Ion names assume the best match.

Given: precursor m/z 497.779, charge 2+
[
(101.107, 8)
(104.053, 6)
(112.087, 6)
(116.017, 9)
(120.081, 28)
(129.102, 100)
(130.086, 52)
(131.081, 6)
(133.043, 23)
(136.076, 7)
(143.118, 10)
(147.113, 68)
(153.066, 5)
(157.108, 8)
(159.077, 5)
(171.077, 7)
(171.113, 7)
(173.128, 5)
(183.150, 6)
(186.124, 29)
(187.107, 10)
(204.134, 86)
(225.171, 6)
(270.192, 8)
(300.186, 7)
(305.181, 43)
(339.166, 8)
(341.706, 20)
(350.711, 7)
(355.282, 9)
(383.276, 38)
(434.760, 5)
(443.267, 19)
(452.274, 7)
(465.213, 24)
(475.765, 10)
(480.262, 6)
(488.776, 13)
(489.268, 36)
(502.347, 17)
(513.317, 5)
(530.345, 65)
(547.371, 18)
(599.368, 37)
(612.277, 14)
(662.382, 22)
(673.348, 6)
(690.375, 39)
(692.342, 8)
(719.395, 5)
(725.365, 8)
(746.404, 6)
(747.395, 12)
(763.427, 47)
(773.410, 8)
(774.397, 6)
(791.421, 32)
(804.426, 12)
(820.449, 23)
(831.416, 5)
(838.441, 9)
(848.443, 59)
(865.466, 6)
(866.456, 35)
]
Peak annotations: 147.113 -> y1, 204.134 -> y2, 305.181 -> y3, 465.213 -> y4, 612.277 -> y5, 725.365 -> y6, 838.441 -> y7, 270.192 -> b2, 383.276 -> b3, 530.345 -> b4, 690.375 -> b5, 791.421 -> b6, 848.443 -> b7, 129.102 -> y1-H2O, 130.086 -> y1-NH3, 186.124 -> y2-H2O, 187.107 -> y2-NH3, 513.317 -> b4-NH3, 673.348 -> b5-NH3, 773.410 -> b6-H2O, 774.397 -> b6-NH3, 831.416 -> b7-NH3, 355.282 -> a3, 502.347 -> a4, 662.382 -> a5, 763.427 -> a6, 820.449 -> a7, 488.776 -> p-H2O++, 489.268 -> p-NH3++, 131.081 -> int(TG-CO), 159.077 -> int(TG), 101.107 -> imm(K), 112.087 -> imm(R-NH3), 120.081 -> imm(F), 133.043 -> imm(C(cam))
Candidate sequences:
  RLLFC[+57.0215]TGK (tentative, 50%)
  RLIFC[+57.0215]TGK (tentative, 50%)
These differ only by I and L, which have the same mass.
Observed mass: 993.543 Da

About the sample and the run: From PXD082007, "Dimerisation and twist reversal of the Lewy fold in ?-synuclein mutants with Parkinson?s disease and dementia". Species: Homo sapiens. Enzyme used for proteolysis: trypsin. Fragmentation type: HCD.